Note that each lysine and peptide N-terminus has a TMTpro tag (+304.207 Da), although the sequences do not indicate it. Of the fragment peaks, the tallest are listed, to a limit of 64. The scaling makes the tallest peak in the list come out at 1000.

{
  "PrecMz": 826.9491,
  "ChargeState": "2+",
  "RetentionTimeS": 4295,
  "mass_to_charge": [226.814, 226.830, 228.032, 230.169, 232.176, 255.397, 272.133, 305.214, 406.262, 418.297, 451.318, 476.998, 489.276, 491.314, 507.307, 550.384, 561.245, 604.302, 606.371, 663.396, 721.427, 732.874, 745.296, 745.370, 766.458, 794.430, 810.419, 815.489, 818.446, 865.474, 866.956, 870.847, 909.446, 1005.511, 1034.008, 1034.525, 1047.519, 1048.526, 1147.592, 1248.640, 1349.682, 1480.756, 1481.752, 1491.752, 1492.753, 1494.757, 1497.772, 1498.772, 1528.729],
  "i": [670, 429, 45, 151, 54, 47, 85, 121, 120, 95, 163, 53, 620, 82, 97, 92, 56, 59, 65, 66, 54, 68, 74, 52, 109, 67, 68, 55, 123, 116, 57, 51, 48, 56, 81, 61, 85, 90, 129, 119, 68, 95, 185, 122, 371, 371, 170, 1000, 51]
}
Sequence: TTVGMALADSLNR
Confidence in the match: firm
PTMs: only the fixed ones
Elemental formula: C63[13C]7H122N18[15N]2O23S
Calculated mass: 1651.8888 Da
Error: -3.1 ppm
Share of listed intensity explained: 22%
Backbone bonds with an ion: 8 of 12
Observed mass: 1651.884 Da
Order not shown by the fragments: L7-A8, S10-R13
Labelled peaks: 489.28 is y4, 604.30 is y5, 1047.52 is y10, 406.26 is b1, 507.31 is b2, 606.37 is b3, 663.40 is b4, 794.43 is b5, 865.47 is b6, 272.13 is y2-17, 305.21 is intact tag, 1048.53 is y10 13C

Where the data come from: Proteolytic enzyme: trypsin. Instrument | Orbitrap Fusion Lumos.